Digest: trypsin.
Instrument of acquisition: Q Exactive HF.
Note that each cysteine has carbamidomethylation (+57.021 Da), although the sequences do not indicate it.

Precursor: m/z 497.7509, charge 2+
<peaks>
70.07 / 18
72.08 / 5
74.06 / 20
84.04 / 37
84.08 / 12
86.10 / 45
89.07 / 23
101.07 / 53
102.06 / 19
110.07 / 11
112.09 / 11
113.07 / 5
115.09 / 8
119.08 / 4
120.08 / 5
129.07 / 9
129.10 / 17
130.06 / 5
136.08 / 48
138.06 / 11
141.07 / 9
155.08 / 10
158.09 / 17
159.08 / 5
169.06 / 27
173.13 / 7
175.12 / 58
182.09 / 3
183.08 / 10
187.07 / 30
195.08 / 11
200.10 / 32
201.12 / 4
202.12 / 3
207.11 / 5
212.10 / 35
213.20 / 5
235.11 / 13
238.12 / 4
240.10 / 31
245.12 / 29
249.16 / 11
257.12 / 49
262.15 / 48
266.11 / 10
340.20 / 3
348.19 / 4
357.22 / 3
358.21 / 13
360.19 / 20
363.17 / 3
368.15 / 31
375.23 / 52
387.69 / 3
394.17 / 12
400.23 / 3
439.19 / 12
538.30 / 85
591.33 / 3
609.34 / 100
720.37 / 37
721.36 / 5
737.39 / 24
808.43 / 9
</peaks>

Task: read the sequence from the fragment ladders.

Taking the precursor at m/z 497.7509 with its charge of 2+, we get a neutral mass of 993.487 Da.

y series, C-terminal residue first, counted from water plus a proton (19.018):
y1 175.12: +156.10 = R
y2 262.15: +87.03 = S
y3 375.23: +113.08 = L/I
y4 538.30: +163.07 = Y
y5 609.34: +71.04 = A
y6 737.39: +128.05 = Q
y7 808.43: +71.04 = A
Interval from the last y ion to the full peptide (MH+): 186.06 = tentatively W, or A + D, or E + G, order unknown

The steps fix [gap 186.06]AQAYLSR, where a mass stands for residues that they leave open. L stands for leucine or isoleucine, which have the same mass.

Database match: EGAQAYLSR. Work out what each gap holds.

186.06: EG, 186.064 by calculation
The whole peptide comes to 993.488 Da, against 993.487 measured.

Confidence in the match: 99%
Interpreted peaks: 175.12 y1 | 262.15 y2 | 375.23 y3 | 538.30 y4 | 609.34 y5 | 737.39 y6 | 808.43 y7 | 187.07 b2 | 158.09 y1-NH3 | 245.12 y2-NH3 | 357.22 y3-H2O | 358.21 y3-NH3 | 591.33 y5-H2O | 720.37 y6-NH3 | 360.19 y6-H2O^2+ | 169.06 b2-H2O | 240.10 b3-H2O | 368.15 b4-H2O | 439.19 b5-H2O | 102.06 a1 | 159.08 a2 | 129.07 int GA | 173.13 int LS-CO | 200.10 int AQ | 201.12 int LS | 207.11 int AY-CO | 235.11 int AY | 257.12 int GAQ | 348.19 int AYL | 363.17 int QAY | 84.04 imm E-H2O | 86.10 imm L/I | 101.07 imm Q | 112.09 imm R-NH3 | 136.08 imm Y